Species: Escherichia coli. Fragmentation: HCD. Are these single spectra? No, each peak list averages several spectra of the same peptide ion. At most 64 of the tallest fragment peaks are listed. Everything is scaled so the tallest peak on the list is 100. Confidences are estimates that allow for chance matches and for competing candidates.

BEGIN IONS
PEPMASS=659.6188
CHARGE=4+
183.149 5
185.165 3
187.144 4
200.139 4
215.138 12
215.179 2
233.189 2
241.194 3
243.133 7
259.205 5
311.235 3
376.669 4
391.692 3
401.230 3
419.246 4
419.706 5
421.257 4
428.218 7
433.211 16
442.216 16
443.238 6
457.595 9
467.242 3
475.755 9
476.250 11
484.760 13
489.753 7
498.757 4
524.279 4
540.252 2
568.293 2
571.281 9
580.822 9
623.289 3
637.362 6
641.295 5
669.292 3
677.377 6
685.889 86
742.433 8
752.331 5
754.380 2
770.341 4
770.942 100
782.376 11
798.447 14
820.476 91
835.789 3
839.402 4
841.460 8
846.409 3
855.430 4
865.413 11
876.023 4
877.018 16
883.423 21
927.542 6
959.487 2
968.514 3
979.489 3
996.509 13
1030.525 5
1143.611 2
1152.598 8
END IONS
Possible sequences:
1. LEGRDPNTLVGLPLIALC(cam)QMLRR: firm
Calculated monoisotopic mass: 2634.4462 Da; Matched intensity: 80%; Bond coverage: 12 of 22; Protein match: 7-methyl-GTP pyrophosphatase (yceF, P0A729); Location: 164-186
Labelled peaks: 524.279 y8(2+), 580.822 y9(2+), 637.362 y10(2+), 685.889 y11(2+), 457.595 y11(3+), 742.433 y12(2+), 770.942 y13(2+), 820.476 y14(2+), 877.018 y15(2+), 927.542 y16(2+), 798.447 y21(3+), 841.460 y22(3+), 243.133 b2, 571.281 b5, 782.376 b7, 391.692 b7(2+), 883.423 b8, 442.216 b8(2+), 996.509 b9, 498.757 b9(2+), 1152.598 b11, 846.409 y6-17, 959.487 y7-17, 1030.525 y8-17, 1143.611 y9-17, 677.377 y11-17(2+), 865.413 b8-18, 433.211 b8-18(2+), 979.489 b9-17, 489.753 b9-18(2+), 568.293 b11-17(2+), 215.138 a2, 754.380 a7, 855.430 a8, 968.514 a9, 401.230 int. MLR